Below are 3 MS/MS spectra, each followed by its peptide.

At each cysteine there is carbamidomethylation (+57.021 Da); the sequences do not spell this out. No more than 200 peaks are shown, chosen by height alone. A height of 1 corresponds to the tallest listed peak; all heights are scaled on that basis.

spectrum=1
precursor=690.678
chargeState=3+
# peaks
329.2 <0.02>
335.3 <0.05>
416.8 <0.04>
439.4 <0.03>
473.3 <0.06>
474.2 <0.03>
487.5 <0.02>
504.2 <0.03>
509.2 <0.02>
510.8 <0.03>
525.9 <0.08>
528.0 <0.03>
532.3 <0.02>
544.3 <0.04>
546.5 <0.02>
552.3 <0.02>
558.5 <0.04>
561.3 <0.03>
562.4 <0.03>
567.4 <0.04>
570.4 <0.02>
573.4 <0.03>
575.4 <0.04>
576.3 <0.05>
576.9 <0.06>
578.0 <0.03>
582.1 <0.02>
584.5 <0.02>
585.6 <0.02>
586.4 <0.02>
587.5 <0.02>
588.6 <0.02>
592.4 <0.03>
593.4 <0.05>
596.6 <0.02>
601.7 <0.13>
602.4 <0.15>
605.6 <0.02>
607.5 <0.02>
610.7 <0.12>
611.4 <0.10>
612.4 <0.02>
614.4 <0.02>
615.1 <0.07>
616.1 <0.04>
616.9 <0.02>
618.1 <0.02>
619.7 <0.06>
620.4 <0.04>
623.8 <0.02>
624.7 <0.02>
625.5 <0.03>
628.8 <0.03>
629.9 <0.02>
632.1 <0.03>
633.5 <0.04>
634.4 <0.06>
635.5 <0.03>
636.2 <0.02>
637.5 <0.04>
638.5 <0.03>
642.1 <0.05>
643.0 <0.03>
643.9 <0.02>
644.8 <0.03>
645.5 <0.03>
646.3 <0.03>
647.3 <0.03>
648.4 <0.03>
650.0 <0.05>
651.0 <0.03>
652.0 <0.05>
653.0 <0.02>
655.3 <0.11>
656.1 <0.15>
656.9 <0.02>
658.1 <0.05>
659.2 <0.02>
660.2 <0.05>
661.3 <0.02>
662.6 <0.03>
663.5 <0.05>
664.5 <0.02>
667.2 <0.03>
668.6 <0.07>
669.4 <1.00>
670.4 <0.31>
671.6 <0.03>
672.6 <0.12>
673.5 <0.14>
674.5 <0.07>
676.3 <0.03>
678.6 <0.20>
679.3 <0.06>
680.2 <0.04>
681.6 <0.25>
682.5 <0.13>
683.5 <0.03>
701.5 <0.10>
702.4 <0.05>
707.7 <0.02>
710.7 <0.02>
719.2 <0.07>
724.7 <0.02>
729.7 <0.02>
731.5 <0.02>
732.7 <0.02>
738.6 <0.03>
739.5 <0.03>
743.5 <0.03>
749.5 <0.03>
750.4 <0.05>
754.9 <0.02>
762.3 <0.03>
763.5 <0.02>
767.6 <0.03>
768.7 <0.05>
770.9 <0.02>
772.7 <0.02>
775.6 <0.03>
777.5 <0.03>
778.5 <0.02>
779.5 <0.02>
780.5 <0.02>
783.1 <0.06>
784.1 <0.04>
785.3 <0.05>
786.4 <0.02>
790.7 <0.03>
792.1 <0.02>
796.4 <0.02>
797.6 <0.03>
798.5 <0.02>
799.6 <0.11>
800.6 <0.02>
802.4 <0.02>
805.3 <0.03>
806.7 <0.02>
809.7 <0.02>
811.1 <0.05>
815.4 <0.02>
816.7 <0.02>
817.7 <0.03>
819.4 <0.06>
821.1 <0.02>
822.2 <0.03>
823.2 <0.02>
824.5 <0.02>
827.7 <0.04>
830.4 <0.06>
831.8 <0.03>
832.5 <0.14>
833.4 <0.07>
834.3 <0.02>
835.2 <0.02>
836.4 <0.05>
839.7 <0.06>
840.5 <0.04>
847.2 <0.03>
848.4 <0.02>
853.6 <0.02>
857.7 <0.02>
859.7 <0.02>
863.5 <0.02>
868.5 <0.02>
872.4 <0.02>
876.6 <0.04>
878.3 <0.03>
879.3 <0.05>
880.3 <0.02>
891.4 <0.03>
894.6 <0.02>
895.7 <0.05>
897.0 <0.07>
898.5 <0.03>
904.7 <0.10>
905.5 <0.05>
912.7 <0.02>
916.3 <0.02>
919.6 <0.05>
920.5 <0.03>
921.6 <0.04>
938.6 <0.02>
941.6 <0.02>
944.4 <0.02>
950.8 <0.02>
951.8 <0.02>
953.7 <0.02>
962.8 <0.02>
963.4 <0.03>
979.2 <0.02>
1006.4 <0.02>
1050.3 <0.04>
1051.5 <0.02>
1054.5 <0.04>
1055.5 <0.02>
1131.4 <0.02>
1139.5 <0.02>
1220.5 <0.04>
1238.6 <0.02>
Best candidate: TGSHYLYVETSYPVPTGAK (very high)
Bond coverage: 3 of 18
Observed mass: 2069.012 Da
Ions assigned: 473.3 y5, 669.4 y7, 832.5 y8, 1238.6 b11, 701.5 b12^2, 799.6 b14^2, 610.7 b11-18^2, 670.4 y7 isotope, 833.4 y8 isotope

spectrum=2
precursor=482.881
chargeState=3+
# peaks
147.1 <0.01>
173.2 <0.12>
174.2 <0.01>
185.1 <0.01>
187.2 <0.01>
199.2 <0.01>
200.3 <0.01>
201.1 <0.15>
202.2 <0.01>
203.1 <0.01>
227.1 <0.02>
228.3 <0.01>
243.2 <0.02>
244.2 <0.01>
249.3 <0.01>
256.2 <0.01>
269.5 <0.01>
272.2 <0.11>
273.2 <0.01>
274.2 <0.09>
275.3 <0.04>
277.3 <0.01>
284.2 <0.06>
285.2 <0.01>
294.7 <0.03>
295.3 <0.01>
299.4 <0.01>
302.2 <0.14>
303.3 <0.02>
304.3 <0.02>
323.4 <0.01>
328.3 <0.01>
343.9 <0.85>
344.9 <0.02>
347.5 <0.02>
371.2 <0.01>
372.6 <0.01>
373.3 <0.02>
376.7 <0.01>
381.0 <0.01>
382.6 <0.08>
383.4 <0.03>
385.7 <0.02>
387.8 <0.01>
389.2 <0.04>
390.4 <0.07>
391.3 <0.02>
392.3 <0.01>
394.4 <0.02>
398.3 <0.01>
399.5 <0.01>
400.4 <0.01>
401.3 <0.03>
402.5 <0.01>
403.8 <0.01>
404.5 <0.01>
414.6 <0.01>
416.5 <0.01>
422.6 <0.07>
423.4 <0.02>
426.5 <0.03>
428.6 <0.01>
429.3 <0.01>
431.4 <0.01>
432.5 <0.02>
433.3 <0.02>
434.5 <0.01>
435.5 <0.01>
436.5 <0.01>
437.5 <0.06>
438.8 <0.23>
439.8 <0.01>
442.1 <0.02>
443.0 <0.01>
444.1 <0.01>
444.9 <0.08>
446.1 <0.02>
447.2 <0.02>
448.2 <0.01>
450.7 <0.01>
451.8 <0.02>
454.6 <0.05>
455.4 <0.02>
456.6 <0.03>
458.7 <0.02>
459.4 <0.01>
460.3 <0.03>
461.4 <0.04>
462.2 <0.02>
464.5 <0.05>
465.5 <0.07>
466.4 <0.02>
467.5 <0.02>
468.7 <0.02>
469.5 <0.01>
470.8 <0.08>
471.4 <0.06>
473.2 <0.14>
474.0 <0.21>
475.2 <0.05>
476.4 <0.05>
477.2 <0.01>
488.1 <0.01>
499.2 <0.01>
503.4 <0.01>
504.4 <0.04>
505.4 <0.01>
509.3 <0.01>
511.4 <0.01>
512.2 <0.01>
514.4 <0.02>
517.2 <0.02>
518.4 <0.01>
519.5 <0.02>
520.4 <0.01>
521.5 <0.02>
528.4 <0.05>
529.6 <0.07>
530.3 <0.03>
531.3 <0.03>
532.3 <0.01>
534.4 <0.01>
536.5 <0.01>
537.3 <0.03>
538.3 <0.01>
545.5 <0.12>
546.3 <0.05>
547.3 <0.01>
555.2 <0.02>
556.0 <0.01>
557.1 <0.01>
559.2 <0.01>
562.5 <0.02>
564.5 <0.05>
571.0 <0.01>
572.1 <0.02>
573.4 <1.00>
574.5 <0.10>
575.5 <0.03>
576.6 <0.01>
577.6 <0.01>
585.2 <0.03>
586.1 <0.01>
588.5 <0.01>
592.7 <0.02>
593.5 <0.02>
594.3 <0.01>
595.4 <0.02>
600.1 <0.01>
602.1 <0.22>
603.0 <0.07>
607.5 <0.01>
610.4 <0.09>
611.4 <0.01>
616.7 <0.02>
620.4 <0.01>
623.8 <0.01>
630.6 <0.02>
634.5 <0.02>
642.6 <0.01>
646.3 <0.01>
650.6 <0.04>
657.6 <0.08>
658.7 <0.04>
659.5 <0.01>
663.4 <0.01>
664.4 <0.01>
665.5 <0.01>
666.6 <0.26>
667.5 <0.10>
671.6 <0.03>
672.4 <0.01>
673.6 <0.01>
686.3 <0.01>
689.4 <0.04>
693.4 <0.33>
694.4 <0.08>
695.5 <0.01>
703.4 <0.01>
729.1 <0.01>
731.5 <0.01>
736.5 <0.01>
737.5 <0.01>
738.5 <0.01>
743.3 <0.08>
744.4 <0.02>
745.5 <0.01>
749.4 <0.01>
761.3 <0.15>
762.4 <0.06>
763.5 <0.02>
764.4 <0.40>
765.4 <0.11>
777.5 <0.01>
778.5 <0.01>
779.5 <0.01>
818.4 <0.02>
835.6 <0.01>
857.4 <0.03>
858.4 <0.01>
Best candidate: DWSQEDPREER (very high)
Bond coverage: 6 of 10
Observed mass: 1445.621 Da
Ions assigned: 433.3 y3, 343.9 y5^2, 573.4 y9^2, 382.6 y9^3, 666.6 y10^2, 302.2 b2, 389.2 b3, 517.2 b4, 761.3 b6, 743.3 b6-18, 274.2 a2, 744.4 b6-18 isotope, 762.4 b6 isotope

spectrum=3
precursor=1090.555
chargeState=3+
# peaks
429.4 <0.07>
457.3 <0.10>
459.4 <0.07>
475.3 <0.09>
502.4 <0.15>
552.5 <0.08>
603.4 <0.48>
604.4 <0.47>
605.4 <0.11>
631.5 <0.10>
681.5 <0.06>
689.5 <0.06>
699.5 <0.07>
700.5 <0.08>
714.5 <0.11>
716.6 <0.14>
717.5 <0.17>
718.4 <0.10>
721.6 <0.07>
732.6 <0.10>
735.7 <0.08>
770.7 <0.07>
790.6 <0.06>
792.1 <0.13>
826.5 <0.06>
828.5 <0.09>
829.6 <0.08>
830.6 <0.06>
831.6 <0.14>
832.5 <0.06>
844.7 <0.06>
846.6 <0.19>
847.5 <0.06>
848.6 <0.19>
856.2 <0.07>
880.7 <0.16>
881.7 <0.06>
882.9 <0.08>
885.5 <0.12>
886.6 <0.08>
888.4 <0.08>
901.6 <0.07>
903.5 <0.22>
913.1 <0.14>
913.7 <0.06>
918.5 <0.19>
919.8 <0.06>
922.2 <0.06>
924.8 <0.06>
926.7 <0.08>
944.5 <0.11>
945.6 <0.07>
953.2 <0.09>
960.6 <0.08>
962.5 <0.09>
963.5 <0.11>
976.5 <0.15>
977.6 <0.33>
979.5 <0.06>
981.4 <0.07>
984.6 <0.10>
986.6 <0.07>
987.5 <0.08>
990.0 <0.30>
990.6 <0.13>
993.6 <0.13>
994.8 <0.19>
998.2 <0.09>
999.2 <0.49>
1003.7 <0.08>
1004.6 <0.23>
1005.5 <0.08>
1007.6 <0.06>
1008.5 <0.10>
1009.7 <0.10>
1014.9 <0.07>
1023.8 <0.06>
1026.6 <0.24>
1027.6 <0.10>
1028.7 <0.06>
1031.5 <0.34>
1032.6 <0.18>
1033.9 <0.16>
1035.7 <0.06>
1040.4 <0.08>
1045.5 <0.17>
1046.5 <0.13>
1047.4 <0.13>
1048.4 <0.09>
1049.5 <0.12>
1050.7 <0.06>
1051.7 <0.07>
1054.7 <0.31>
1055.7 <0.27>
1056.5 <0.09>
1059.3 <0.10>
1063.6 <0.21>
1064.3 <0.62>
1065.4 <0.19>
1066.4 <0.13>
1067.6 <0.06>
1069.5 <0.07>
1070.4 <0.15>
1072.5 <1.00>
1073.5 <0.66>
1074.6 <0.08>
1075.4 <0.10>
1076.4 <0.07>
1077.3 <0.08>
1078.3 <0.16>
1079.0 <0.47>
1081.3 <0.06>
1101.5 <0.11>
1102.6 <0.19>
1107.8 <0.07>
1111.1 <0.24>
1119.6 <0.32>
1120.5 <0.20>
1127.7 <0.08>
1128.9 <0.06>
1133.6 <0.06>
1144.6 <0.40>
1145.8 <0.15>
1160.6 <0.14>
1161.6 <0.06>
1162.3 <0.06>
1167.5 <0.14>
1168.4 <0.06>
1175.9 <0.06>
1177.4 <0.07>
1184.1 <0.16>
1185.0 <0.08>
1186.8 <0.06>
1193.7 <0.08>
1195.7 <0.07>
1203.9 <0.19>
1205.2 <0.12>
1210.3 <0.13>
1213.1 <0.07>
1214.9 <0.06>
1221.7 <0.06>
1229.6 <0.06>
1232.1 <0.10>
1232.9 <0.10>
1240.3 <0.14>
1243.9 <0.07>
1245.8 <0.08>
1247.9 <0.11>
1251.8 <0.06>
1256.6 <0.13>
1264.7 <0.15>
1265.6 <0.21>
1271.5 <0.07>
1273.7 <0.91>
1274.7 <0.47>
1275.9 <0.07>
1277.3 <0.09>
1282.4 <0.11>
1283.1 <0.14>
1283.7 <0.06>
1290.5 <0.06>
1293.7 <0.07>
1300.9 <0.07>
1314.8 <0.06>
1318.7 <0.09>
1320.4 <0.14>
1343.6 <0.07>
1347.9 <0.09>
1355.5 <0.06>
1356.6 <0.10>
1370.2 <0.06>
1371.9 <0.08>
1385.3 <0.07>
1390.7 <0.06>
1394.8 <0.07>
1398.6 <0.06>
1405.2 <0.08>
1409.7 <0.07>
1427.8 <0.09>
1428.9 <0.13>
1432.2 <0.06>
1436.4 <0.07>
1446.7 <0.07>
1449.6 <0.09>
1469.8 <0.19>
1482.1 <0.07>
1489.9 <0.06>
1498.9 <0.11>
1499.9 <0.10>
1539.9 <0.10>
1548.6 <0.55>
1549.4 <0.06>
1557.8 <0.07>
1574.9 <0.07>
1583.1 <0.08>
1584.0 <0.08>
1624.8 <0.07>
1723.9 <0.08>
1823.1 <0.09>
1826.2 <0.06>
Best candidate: IGLEEFTQILEPVLLEYYDTGNTEEVVR (very high)
Bond coverage: 19 of 27
Observed mass: 3268.643 Da
Ions assigned: 502.4 y4, 631.5 y5, 732.6 y6, 846.6 y7, 903.5 y8, 1004.6 y9, 1119.6 y10, 999.2 y17^2, 1063.6 y18^2, 689.5 b6, 918.5 b8, 1031.5 b9, 1144.6 b10, 1273.7 b11, 1469.8 b13, 792.1 b14^2, 848.6 b15^2, 913.1 b16^2, 994.8 b17^2, 1133.6 b19^2, 1184.1 b20^2, 1320.4 b23^2, 1498.9 b26^2, 1548.6 b27^2, 987.5 y9-17, 1264.7 y11-18, 1265.6 y11-17, 1054.7 y18-18^2, 1127.7 b10-17, 1256.6 b11-17, 847.5 y7 isotope, 1005.5 y9 isotope, 1032.6 b9 isotope, 1120.5 y10 isotope, 1128.9 b10-17 isotope, 1145.8 b10 isotope, 1274.7 b11 isotope

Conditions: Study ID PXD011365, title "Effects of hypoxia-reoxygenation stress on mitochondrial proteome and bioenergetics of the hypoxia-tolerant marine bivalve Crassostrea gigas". The sample under study is from Magallana gigas. The protease here was trypsin. MS2 resolution: low (0.5 m/z tolerance).